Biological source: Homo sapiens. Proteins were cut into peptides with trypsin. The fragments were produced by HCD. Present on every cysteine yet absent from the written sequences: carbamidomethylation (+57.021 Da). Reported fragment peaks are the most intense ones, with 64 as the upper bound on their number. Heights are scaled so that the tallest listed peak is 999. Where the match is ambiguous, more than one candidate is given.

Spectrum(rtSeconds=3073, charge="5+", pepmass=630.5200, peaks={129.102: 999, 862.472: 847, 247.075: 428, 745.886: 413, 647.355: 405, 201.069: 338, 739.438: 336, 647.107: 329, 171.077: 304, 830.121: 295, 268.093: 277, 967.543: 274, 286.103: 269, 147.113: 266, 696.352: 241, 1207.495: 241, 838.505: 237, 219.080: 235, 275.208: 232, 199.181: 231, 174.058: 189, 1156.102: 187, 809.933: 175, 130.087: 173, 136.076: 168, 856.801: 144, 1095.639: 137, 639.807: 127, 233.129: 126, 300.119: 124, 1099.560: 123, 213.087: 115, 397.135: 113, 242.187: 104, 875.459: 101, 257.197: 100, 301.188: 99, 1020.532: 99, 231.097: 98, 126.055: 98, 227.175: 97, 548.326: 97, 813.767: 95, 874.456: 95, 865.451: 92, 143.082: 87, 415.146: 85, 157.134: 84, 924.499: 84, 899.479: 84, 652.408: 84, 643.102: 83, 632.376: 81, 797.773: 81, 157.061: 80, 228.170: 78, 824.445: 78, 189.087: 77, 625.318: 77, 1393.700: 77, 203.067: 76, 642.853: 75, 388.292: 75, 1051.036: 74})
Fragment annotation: y1-H2O (129.102), y21+++ (862.472), b2 (247.075), y6 (739.438), y20+++ (830.121), y8 (967.543), y1 (147.113), y7 (838.505), a2 (219.080), y2 (275.208), y1-NH3 (130.087), imm(Y) (136.076), y9 (1095.639), y2-H2O (257.197), y9++ (548.326), y5 (652.408), y19+++ (797.773), y3 (388.292)
Hits:
* MDSTEPPYSQKRYEEIVKEVSTYIKK (0.90)
Mods: none
Elemental formula: C140H222N34O46S
Precursor error: -5.1 ppm
Intensity explained: 43%
Bond coverage: 12 of 25